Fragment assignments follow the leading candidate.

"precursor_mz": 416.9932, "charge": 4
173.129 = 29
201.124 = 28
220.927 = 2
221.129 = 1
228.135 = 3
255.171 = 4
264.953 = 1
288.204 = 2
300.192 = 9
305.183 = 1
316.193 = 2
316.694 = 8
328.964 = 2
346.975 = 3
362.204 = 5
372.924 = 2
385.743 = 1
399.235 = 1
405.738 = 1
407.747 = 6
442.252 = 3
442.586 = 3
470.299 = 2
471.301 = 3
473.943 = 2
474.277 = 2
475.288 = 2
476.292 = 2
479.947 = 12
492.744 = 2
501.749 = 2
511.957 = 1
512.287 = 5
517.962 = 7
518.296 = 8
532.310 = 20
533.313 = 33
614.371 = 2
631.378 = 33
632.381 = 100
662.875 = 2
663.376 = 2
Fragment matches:
662.88: y13++
442.25: y13+++
479.95: y14+++ +I
517.96: y15+++ +N
228.14: b2+ +IN
300.19: y3-NH3+
442.59: y13+++ iso1
518.30: y15+++ iso1
663.38: y13++ iso1
Proposed peptide: INIAIHTGKPGM(ox)VIGK
Estimated confidence: 60%

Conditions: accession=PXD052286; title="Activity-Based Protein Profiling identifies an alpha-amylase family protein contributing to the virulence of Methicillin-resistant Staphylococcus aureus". Organism: Staphylococcus aureus. Sample details: strain: USA300 JE2; material: cells; medium: tryptic soy agar with 100 mM MgCl2; time: 24 h growth; extract: streptavidin enrichment of probe-labelled proteins. Enzyme used for proteolysis: trypsin. The instrument was LTQ Orbitrap, and the fragmentation method was CID.